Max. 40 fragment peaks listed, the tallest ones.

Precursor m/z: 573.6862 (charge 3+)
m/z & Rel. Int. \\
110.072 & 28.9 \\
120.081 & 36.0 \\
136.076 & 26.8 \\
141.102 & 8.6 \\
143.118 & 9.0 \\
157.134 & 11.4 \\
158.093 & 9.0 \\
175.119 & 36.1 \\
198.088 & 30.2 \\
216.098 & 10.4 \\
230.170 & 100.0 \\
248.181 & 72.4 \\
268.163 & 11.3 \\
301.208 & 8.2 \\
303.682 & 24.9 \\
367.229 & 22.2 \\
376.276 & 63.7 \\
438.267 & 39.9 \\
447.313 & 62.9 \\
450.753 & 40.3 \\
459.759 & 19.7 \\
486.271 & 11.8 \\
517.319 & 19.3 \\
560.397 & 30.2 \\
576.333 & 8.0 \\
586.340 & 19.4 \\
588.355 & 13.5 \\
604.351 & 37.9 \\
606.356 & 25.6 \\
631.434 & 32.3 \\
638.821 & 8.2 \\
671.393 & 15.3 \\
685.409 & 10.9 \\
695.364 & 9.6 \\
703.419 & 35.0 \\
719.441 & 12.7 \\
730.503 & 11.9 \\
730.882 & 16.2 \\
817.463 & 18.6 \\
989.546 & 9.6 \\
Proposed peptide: (tmt)-STVSVNTAVALAK(tmt) [almost certain]
Mods: a TMT 6/10/11-plex tag on the N-terminus and a TMT 6/10/11-plex tag on K13; Elemental formula: C70[13C]8H137N17[15N]2O23; Error: +1.4 ppm; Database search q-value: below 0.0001; Taxon: Synechococcus elongatus; Measured neutral mass: 1718.037 Da
Peak labels:
230.170	intact tag
376.276	y1
447.313	y2
517.319	b3
560.397	y3
586.340	b4-H2O
604.351	b4
631.434	y4
685.409	b5-H2O
703.419	b5
730.503	y5
817.463	b6
989.546	b8

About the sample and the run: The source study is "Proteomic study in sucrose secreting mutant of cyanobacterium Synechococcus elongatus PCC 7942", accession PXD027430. In terms of species, the sample is from Synechococcus elongatus PCC 7942 = FACHB-805. Recorded for this sample: strain: PCC 7942. The protein sample was treated with trypsin for digestion. The mass spectrometer used for acquisition was Q Exactive HF.